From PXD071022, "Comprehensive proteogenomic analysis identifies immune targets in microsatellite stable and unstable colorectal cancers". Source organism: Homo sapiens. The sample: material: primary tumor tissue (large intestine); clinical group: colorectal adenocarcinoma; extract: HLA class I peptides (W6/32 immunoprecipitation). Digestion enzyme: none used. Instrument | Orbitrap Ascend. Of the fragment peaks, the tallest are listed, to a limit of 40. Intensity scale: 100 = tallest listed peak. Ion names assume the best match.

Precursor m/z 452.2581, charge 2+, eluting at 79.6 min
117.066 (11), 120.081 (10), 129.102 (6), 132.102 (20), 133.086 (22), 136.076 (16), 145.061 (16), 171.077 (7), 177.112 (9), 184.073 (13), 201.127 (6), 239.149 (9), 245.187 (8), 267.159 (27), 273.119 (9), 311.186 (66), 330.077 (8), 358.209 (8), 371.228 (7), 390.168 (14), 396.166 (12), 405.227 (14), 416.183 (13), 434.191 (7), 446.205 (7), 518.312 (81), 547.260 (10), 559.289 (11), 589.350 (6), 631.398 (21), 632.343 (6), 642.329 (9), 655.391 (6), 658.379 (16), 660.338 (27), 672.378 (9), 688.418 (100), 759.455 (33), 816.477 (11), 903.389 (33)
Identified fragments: 117.07 = a2 | 145.06 = b2 | 273.12 = b4 | 405.23 = y3 | 518.31 = y4 | 631.40 = y5 | 655.39 = b7 | 688.42 = y6 | 759.46 = y7 | 816.48 = y8
Peptide call: SGAGILRMV (very strong)
Modifications: none
Theoretical neutral mass: 902.5008 Da
Explained intensity: 42%
Cleavages seen: 7 of 8
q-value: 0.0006
Measured neutral mass: 902.502 Da
Order not fixed by the main ion series: M8-V9